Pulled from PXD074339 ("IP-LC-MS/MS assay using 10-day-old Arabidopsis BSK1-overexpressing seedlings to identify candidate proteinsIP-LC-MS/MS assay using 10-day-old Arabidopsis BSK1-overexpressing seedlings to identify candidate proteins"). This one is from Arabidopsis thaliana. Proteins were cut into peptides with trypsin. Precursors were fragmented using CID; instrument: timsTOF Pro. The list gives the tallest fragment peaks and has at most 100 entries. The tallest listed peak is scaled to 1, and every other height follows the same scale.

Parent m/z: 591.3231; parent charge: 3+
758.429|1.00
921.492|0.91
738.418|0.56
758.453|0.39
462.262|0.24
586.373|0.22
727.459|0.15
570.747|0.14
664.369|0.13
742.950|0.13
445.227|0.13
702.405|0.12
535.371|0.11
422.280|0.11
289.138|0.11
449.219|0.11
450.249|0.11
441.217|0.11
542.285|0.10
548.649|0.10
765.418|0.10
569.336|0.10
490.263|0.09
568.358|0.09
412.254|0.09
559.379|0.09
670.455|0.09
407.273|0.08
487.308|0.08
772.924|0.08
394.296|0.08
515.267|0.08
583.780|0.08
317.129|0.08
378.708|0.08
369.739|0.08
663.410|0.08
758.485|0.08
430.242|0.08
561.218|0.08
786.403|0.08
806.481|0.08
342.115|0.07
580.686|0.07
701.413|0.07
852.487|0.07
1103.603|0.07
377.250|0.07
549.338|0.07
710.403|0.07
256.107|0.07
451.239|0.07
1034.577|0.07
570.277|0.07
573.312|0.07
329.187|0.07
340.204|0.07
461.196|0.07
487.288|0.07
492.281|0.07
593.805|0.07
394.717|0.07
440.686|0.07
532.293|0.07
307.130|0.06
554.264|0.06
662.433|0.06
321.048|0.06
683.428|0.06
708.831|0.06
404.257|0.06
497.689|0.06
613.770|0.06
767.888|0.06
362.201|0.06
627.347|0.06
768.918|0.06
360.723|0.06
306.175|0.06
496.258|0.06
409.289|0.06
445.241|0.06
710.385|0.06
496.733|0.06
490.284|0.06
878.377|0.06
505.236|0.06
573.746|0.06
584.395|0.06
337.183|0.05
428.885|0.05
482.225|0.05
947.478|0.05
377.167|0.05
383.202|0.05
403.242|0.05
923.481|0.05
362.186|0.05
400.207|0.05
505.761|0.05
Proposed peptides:
1. [Carbamidomethyl]-C[Carbamidomethyl]VKPPVIYGDVSRPK (40%)
2. C[Carbamidomethyl]VK[Carbamidomethyl]PPVIYGDVSRPK (30%)
3. anything else (30%)
Localization is not certain.
Measured neutral mass: 1770.947 Da
Fragment annotation, taking the likeliest candidate: 289.14 [a2] | 317.13 [b2] | 407.27 [internal PPVI] | 422.28 [internal VKPP] | 445.23 [b3] | 487.31 [y4] | 542.29 [b4] | 568.36 [y5-H2O] | 569.34 [y5-NH3] | 586.37 [y5] | 593.81 [b10^2] | 664.37 [y12^2] | 701.41 [y6] | 738.42 [b6] | 758.43 [y7] | 921.49 [y8] | 1034.58 [y9]